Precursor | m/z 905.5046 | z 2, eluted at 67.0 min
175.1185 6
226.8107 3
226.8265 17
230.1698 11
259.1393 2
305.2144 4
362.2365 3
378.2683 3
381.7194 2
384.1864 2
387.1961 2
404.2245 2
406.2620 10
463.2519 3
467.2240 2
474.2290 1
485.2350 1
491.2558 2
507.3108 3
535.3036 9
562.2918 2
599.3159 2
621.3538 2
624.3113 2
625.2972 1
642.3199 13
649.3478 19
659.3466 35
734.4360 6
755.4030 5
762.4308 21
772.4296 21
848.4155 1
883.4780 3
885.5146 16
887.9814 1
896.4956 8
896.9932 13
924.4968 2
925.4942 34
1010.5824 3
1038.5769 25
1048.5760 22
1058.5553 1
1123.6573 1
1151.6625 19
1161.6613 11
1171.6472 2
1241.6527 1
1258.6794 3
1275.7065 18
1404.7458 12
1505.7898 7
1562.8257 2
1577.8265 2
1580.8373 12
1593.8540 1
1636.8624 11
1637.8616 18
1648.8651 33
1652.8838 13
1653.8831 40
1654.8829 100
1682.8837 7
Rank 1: [+304.2071]-TENLYILPASQTR - 99%
Modifications: a TMTpro tag on the N-terminus
Elemental formula: C74[13C]7H133N19[15N]2O25
Error: -0.6 ppm
Intensity explained: 54%
Bonds covered: 11 of 12
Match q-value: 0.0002
Measured neutral mass: 1808.995 Da
Residues the ladder does not order: Q11-T12
Interpreted peaks:
  175.1185 y1
  404.2245 y3
  491.2558 y4
  562.2918 y5
  659.3466 y6
  772.4296 y7
  885.5146 y8
  1048.5760 y9
  1161.6613 y10
  1275.7065 y11
  1404.7458 y12
  406.2620 b1
  535.3036 b2
  649.3478 b3
  762.4308 b4
  925.4942 b5
  1038.5769 b6
  1151.6625 b7
  259.1393 y2-NH3
  387.1961 y3-NH3
  474.2290 y4-NH3
  642.3199 y6-NH3
  755.4030 y7-NH3
  1258.6794 y11-NH3
  378.2683 a1
  507.3108 a2
  621.3538 a3
  734.4360 a4
  1010.5824 a6
  896.4956 p-H2O++
  896.9932 p-NH3++
  384.1864 int. PASQ
  485.2350 int. PASQT
  305.2144 whole tag

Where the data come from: The digesting enzyme was trypsin. Run on Orbitrap Fusion Lumos.